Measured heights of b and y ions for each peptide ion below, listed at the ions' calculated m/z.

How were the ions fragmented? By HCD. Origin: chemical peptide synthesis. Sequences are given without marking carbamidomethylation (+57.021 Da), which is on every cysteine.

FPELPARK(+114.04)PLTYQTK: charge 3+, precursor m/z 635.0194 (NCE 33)
147.113(170) "y1"
245.128(100) "b2"
248.160(140) "y2"
374.171(160) "b3"
376.219(30) "y3"
487.255(50) "b4"
539.282(50) "y4"
640.330(80) "y5"
660.375(30) "y10^2+"
708.902(999) "y11^2+"
765.444(390) "y12^2+"
829.965(460) "y13^2+"
850.467(70) "y7"
878.491(210) "y14^2+"
1416.796(20) "y11"

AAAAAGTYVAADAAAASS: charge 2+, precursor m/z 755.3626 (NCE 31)
106.050(110) "y1"
143.081(390) "b2"
193.082(500) "y2"
214.119(929) "b3"
264.119(80) "y3"
285.156(999) "b4"
335.156(60) "y4"
356.193(599) "b5"
413.214(130) "b6"
514.262(180) "b7"
677.325(180) "b8"
776.394(240) "b9"
847.431(160) "b10"
918.468(110) "b11"
1033.495(400) "b12"
1104.532(190) "b13"
1175.569(70) "b14"
1246.606(60) "b15"

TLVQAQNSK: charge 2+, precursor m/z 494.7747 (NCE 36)
147.113(360) "y1"
215.139(999) "b2"
234.145(190) "y2"
314.207(50) "b3"
348.188(360) "y3"
476.246(180) "y4"
547.283(799) "y5"
675.342(470) "y6"
774.410(679) "y7"

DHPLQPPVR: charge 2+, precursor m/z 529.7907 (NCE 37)
175.119(150) "y1"
253.093(889) "b2"
350.146(30) "b3"
371.240(20) "y3"
403.748(30) "y7^2+"
468.293(320) "y4"
472.277(60) "y8^2+"
591.289(20) "b5"
596.352(120) "y5"
709.436(110) "y6"
806.488(999) "y7"

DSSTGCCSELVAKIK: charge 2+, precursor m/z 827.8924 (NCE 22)
147.113(160) "y1"
203.066(50) "b2"
260.197(220) "y2"
388.292(230) "y3"
391.146(20) "b4"
448.167(30) "b5"
459.329(420) "y4"
558.397(170) "y5"
604.312(70) "y10^2+"
608.198(60) "b6"
632.823(340) "y11^2+"
671.481(130) "y6"
683.347(569) "y12^2+"
726.863(759) "y13^2+"
754.840(70) "b14^2+"
768.229(50) "b7"
770.379(999) "y14^2+"
800.524(80) "y7"
887.556(190) "y8"
984.303(70) "b9"
1047.587(270) "y9"
1097.387(100) "b10"
1196.456(170) "b11"
1207.617(160) "y10"
1264.639(340) "y11"
1267.493(120) "b12"
1365.687(70) "y12"
1395.588(50) "b13"
1452.719(20) "y13"
1508.672(160) "b14"

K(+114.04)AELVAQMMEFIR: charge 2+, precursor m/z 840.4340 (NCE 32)
175.119(80) "y1"
288.203(30) "y2"
314.182(160) "b2"
435.271(70) "y3"
443.225(230) "b3"
556.309(140) "b4"
564.314(50) "y4"
655.377(130) "b5"
695.354(110) "y5"
726.414(70) "b6"
826.395(190) "y6"
954.454(270) "y7"
1025.491(999) "y8"
1124.559(539) "y9"
1237.643(380) "y10"
1366.686(589) "y11"
1437.723(190) "y12"

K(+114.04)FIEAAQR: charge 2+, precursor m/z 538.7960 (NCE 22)
175.119(120) "y1"
303.178(60) "y2"
374.215(110) "y3"
390.214(410) "b2"
445.252(300) "y4"
503.298(410) "b3"
574.294(529) "y5"
632.340(130) "b4"
687.378(999) "y6"
774.414(70) "b6"
834.447(170) "y7"
902.473(90) "b7"

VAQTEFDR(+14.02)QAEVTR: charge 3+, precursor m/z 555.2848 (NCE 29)
171.113(170) "b2"
175.119(20) "y1"
276.167(10) "y2"
299.171(70) "b3"
375.235(50) "y3"
400.219(20) "b4"
437.249(110) "y7^2+"
481.241(10) "b8^2+"
494.762(80) "y8^2+"
504.278(40) "y4"
568.296(240) "y9^2+"
575.315(30) "y5"
632.818(280) "y10^2+"
683.341(999) "y11^2+"
703.373(10) "y6"
747.371(869) "y12^2+"
782.889(779) "y13^2+"

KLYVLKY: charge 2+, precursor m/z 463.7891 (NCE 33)
182.081(908) "y1"
242.186(999) "b2"
310.176(908) "y2"
405.250(136) "b3"
423.260(363) "y3"
504.318(409) "b4"
522.329(227) "y4"
617.402(454) "b5"
685.392(454) "y5"
745.497(91) "b6"
798.476(182) "y6"

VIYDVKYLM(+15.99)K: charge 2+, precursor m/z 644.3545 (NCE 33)
147.113(659) "y1"
213.160(669) "b2"
294.148(170) "y2"
399.233(120) "y6^2+"
407.232(110) "y3"
456.747(110) "y7^2+"
491.250(110) "b4"
538.278(450) "y8^2+"
570.296(310) "y4"
594.820(180) "y9^2+"
698.391(290) "y5"
797.459(280) "y6"
912.486(430) "y7"
994.561(120) "b8"
1075.549(999) "y8"

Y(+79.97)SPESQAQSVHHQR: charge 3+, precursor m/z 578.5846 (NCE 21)
331.069(153) "b2"
382.202(28) "y6^2+"
481.749(55) "y8^2+"
545.779(28) "y9^2+"
557.164(55) "b4"
589.295(250) "y10^2+"
653.816(69) "y11^2+"
702.342(999) "y12^2+"
745.858(14) "y13^2+"